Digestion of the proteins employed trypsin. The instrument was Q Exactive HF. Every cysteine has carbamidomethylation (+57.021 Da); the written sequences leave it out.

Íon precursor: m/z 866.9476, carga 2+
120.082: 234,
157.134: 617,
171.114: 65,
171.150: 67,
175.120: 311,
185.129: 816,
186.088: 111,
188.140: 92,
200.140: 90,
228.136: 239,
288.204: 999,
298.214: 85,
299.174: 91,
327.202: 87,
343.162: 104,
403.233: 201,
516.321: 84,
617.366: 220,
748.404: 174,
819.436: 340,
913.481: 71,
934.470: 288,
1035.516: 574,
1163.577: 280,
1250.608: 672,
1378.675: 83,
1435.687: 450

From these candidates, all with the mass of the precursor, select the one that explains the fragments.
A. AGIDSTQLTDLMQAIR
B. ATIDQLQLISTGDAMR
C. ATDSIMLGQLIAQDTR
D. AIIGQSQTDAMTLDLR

D, sequence AIIGQSQTDAMTLDLR. b and y ions matched to peaks: 2 for A, 1 for B, 1 for C and 15 for D.

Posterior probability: 99%
Peaks accounted for:
m/z 157.134: a(2)
m/z 171.114: internal IG
m/z 175.120: y(1)
m/z 185.129: b(2)
m/z 186.088: internal GQ
m/z 288.204: y(2)
m/z 298.214: b(3)
m/z 299.174: internal IGQ
m/z 403.233: y(3)
m/z 516.321: y(4)
m/z 617.366: y(5)
m/z 748.404: y(6)
m/z 819.436: y(7)
m/z 934.470: y(8)
m/z 1035.516: y(9)
m/z 1163.577: y(10)
m/z 1250.608: y(11)
m/z 1378.675: y(12)
m/z 1435.687: y(13)